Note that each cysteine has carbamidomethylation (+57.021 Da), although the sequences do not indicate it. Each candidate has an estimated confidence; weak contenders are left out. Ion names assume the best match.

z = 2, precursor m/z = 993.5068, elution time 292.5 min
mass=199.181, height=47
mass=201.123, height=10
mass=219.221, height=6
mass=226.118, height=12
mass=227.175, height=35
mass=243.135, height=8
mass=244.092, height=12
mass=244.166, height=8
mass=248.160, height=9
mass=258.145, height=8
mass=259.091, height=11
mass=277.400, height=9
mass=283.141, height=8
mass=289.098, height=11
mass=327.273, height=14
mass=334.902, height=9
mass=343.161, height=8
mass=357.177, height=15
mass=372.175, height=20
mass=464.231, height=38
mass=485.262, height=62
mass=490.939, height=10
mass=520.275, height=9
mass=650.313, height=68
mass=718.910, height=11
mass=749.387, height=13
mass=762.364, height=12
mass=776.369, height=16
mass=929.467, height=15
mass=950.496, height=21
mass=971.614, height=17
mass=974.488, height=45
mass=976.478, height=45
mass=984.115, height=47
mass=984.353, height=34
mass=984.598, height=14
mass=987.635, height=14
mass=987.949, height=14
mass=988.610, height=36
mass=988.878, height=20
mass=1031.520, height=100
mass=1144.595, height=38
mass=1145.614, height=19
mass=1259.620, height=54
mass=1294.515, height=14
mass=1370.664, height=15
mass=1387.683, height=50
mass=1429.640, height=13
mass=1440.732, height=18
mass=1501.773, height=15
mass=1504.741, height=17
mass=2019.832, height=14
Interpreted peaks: 199.181 = a2, 226.118 = int PQ, 227.175 = b2, 243.135 = int IE, 244.092 = int QD, 248.160 = y2, 259.091 = int EE, 283.141 = int GPQ, 357.177 = int LQD, 372.175 = int IEE, 464.231 = y4, 485.262 = b4, 650.313 = y5, 749.387 = y6, 974.488 = y8, 1031.520 = y9, 1144.595 = y10, 1259.620 = y11, 1370.664 = y12-NH3, 1387.683 = y12, 1504.741 = b13-NH3
Top candidate: IIEELQDLGPQVWSETK at M+1 - fairly high, 85% / IIEELQ[+0.9840]DLGPQVWSETK - very low, 5%
The 1 Da shift has two readings: isotope or deamidation.
Modified residues: none
Molecular formula: C89H141N21O30
Theoretical neutral mass: 1984.0153 Da
Bond coverage: 11 of 16
Protein match: Protein OS-9 (OS9, Q13438)
Taxon: Homo sapiens
Neutral mass: 1984.999 Da (M+1 peak)
Residues the ladder does not order: P10-Q11, S14-E15, T16-K17

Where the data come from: The sample is from Homo sapiens. Experimental condition: material: cell lysate tryptic digest; method: 1D RP UHPLC-MS/MS, 480 min gradient. The protease used was trypsin. MS2 fragmentation method: HCD.